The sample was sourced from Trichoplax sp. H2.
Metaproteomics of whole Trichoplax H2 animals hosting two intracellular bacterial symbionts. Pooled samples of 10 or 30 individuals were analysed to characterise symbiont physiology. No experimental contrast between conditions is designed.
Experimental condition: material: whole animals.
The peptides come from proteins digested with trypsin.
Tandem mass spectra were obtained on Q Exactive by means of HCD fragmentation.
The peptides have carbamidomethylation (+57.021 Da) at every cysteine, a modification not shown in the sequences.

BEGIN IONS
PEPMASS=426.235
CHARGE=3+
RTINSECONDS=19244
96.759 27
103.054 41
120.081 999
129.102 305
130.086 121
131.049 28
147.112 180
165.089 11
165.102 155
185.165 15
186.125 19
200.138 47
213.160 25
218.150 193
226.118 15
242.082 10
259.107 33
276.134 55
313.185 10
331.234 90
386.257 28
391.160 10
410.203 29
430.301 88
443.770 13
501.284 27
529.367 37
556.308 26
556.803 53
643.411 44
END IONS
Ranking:
1. FQDDKNVVIAK [99%]
Formula: C57H93N15O18 | Theoretical neutral mass: 1275.6823 Da | Share of listed intensity explained: 88% | Residues whose order the peaks leave open: F1-Q2
Explained peaks: 147.112 [y1], 218.150 [y2], 331.234 [y3], 430.301 [y4], 529.367 [y5], 643.411 [y6], 386.257 [y7(2+)], 443.770 [y8(2+)], 501.284 [y9(2+)], 276.134 [b2], 391.160 [b3], 129.102 [y1-H2O], 130.086 [y1-NH3], 200.138 [y2-H2O], 556.308 [y10-H2O(2+)], 556.803 [y10-NH3(2+)], 259.107 [b2-NH3], 185.165 [int VI-CO], 213.160 [int VI], 313.185 [int NVV], 120.081 [immonium F]